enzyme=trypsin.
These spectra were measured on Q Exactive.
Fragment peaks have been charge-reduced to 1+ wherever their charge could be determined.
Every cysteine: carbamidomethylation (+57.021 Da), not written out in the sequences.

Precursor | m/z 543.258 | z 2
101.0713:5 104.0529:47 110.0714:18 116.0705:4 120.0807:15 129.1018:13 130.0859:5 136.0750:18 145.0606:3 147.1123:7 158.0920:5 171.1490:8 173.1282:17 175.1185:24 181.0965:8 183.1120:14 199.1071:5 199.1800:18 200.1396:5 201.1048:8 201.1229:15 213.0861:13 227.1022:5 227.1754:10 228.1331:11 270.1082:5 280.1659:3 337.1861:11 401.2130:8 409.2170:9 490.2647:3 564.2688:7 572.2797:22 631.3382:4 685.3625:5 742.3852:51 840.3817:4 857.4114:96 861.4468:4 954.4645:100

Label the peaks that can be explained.
104.0529 = M immonium | 120.0807 = F immonium | 136.0750 = Y immonium | 158.0920 = y1-17 | 175.1185 = y1 | 201.1048 = a2 | 213.0861 = int PN(+0.98) | 270.1082 = int PN(+0.98)G | 409.2170 = y3 | 572.2797 = y4 | 685.3625 = y5 | 742.3852 = y6 | 840.3817 = y7-17 | 857.4114 = y7 | 954.4645 = y8

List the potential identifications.
MPN(+0.98)GLYSFR, 99%

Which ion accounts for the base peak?
m/z 954.4645 = y8; the last 8 residues (PNGLYSFR), charge 1+.

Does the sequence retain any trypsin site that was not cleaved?
No missed cleavages.